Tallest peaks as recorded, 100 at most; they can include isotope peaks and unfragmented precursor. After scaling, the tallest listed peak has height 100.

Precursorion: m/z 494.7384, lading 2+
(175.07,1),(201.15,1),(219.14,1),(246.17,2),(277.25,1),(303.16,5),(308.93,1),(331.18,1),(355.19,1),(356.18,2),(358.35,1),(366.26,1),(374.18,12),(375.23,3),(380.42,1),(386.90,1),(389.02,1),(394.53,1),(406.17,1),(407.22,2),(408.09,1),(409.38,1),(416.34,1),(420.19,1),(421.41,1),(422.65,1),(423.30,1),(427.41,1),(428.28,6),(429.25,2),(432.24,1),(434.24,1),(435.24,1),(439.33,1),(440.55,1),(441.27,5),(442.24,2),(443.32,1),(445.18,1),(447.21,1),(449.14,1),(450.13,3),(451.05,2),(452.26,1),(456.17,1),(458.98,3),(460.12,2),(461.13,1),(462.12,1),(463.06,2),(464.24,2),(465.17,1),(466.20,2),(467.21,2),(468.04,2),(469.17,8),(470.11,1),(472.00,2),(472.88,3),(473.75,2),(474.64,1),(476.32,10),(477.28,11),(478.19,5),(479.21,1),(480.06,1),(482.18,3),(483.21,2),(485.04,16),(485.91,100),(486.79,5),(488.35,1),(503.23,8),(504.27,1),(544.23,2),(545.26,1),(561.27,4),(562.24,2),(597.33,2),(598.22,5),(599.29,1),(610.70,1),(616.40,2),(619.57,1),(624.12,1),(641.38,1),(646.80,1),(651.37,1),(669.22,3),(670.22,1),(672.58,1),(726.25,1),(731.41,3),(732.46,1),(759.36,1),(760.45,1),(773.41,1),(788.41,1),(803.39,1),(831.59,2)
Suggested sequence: QEDLEAGAR (confidence 99%)
Explained intensity: 47%
Bonds covered: 4 of 8
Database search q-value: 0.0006
Source protein: Cysteine--tRNA ligase (cysS, Q18CD5)
Position in protein: 158-166
Residues whose order the peaks leave open: Q1-E2, D3-L4, G7-R9
Fragment matches:
303.16 y3
374.18 y4
503.23 y5
731.41 y7
469.17 b4-NH3
669.22 b6-NH3
485.91 prec-H2O^2
375.23 y4 iso1
470.11 b4-NH3 iso1
504.27 y5 iso1
670.22 b6-NH3 iso1
732.46 y7 iso1

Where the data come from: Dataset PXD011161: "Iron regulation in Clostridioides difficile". In terms of species, the sample is from Clostridioides difficile 050-P50-2011. The study examines how Clostridioides difficile adapts to iron limitation and what role the ferric uptake regulator Fur plays, using transcriptomics, proteomics and metabolomics. Wild type and a fur mutant were grown in minimal medium with low (0.2 µM) or high (15 µM) iron and harvested in exponential phase. Conditions of this sample: material: cells (cytoplasmic proteome); genotype: wild type; treatment: low iron; dose: 0.2 µM iron; time: exponential growth phase; medium: Clostridium difficile minimal medium (CDMM). The protease used was trypsin. MS/MS on LTQ Orbitrap Elite, fragmentation by CID. The fragment scans are low resolution (about ±0.5 m/z).